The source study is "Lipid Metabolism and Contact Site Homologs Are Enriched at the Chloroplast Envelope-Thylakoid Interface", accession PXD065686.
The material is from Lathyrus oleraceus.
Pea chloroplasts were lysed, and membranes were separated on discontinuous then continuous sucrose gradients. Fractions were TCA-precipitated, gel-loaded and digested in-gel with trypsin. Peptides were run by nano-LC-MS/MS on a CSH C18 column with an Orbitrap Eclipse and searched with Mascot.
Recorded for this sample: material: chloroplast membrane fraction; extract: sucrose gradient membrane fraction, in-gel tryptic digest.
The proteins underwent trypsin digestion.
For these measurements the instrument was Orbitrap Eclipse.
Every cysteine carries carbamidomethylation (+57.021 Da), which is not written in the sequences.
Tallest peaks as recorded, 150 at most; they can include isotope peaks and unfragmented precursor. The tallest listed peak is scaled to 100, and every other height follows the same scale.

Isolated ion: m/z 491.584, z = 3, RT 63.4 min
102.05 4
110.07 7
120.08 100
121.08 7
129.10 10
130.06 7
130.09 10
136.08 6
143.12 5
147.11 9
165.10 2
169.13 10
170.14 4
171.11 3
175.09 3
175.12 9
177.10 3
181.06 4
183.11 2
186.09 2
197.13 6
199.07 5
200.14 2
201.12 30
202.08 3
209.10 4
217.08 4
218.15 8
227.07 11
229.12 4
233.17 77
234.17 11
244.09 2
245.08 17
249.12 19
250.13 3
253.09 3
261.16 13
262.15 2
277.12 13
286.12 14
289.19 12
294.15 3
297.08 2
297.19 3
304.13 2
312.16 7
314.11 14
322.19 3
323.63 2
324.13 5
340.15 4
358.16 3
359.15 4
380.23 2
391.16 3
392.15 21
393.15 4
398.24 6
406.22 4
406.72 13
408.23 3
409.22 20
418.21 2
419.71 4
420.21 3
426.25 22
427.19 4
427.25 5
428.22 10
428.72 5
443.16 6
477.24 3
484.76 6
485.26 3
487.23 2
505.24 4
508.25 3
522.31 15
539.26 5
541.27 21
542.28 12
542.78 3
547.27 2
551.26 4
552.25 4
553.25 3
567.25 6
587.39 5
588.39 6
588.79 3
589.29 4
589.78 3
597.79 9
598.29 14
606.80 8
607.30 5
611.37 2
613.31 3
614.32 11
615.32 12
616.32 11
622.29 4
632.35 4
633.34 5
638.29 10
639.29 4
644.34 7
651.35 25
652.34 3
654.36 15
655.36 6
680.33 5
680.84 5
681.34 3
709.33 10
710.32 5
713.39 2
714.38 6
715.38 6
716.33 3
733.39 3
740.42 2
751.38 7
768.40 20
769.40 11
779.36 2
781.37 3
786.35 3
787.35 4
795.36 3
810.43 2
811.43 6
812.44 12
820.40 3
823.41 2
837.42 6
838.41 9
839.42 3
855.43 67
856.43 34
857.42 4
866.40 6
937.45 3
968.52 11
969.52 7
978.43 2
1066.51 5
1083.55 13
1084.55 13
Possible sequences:
#1 LFQ[+0.9840]DISNLDHAAK, 0.98
PTMs: deamidation on Q3
Theoretical neutral mass: 1471.7307 Da
Matched intensity: 62%
Backbone bonds with an ion: 12 of 12
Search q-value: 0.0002
Protein: 16 kDa subunit of oxygen evolving system of photosystem II (psbQ, Q7Y1T5)
Position in protein: 196-208
Protein's organism: Pisum sativum
Order not fixed by the main ion series: none
Fragment ions:
110.07,immonium H
120.08,immonium F
121.08,immonium F iso1
129.10,y1-H2O
130.09,y1-NH3
147.11,y1
200.14,y2-H2O
201.12,y2-NH3
202.08,int SN
209.10,int HA
217.08,int Q[+0.9840]D-CO
218.15,y2
229.12,int DI
233.17,a2
234.17,a2 iso1
245.08,int Q[+0.9840]D
249.12,int FQ[+0.9840]-CO
250.13,int FQ[+0.9840]-CO iso1
253.09,int DH
261.16,b2
277.12,int FQ[+0.9840]
289.19,y3
324.13,int DHA
358.16,int Q[+0.9840]DI
392.15,int FQ[+0.9840]D
393.15,int FQ[+0.9840]D iso1
408.23,y4-H2O
409.22,y4-NH3
419.71,y8-NH3++
420.21,y8-NH3++ iso1
426.25,y4
427.25,y4 iso1
428.22,y8++
428.72,y8++ iso1
477.24,a4
484.76,y9++
485.26,y9++ iso1
505.24,b4
541.27,y5
542.28,y5 iso1
597.79,y11-H2O++
606.80,y11++
607.30,y11++ iso1
654.36,y6
655.36,y6 iso1
680.33,y12++
680.84,y12++ iso1
681.34,y12++ iso2
751.38,y7-NH3
768.40,y7
769.40,y7 iso1
837.42,y8-H2O
838.41,y8-NH3
839.42,y8-NH3 iso1
855.43,y8
856.43,y8 iso1
968.52,y9
969.52,y9 iso1
1083.55,y10
1084.55,y10 iso1